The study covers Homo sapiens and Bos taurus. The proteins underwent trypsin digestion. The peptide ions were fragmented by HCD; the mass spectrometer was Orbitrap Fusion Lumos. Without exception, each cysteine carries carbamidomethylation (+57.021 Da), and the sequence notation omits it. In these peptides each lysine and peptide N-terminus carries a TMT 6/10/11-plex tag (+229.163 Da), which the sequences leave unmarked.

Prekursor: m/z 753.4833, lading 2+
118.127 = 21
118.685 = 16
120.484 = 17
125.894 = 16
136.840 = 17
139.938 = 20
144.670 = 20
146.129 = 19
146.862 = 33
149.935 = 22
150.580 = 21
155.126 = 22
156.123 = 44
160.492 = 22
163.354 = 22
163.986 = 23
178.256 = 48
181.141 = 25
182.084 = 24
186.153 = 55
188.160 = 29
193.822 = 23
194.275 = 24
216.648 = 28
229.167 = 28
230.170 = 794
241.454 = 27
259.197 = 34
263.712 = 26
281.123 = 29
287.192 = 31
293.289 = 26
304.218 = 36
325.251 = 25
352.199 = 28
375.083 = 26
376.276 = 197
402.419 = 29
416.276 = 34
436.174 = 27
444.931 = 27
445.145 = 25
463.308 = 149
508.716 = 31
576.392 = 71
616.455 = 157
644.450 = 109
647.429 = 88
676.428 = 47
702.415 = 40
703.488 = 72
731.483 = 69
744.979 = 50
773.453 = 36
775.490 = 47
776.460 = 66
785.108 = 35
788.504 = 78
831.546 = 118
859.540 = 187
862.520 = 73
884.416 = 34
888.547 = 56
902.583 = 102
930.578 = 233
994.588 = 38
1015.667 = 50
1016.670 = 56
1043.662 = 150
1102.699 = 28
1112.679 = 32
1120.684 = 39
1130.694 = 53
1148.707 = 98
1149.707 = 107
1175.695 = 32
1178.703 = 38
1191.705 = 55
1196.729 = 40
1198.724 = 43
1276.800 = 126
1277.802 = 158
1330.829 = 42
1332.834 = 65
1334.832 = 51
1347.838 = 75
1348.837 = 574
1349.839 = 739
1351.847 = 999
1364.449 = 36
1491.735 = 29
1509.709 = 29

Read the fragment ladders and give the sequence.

Precursor at m/z 753.4833 and 2+, hence neutral mass 1504.952 Da.

y ladder from the C-terminus, baseline water + proton = 19.018:
y1 376.276: +357.258 = K(+229.16)
y2 463.308: +87.032 = S
y3 576.392: +113.084 = L/I
y4 647.429: +71.037 = A
y(n) 775.490: +128.061 = a mass that would fit Q, or A + G
y(n) 862.520: +87.030 = S
Mass difference, last y ion to MH+: 643.44 = a mass that would fit G + K(+229.16), after taking off the terminal +229.16

Start at 1.007 (a proton) and follow the b series from the N-terminus:
b1 287.192: +286.185 = G with the terminal +229.16
b2 644.450: +357.258 = K(+229.16)
b3 731.483: +87.033 = S
b4 788.504: +57.021 = G
b5 859.540: +71.036 = A
b6 930.578: +71.038 = A
b7 1043.662: +113.084 = L/I
b8 1130.694: +87.032 = S
Gap between the last b ion and the whole peptide (MH+, less water): 357.25 = K(+229.16)

The matched peptide reads GKSGAALSK and has a calculated mass of 1504.955 Da. Telling L from I takes more than these masses.

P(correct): 0.99
Fragment ions: 230.170: whole tag | 930.578: b6 | 376.276: y1 | 859.540: b5 | 616.455: a2 | 1043.662: b7 | 463.308: y2 | 831.546: a5 | 644.450: b2 | 902.583: a6 | 647.429: y4 | 788.504: b4 | 862.520: y7 | 703.488: a3 | 576.392: y3 | 731.483: b3 | 1016.670: a7 isotope | 1130.694: b8 | 1015.667: a7 | 744.979: p-NH3²⁺ | 775.490: y6 | 259.197: a1 | 1112.679: b8-H2O | 287.192: b1 | 1102.699: a8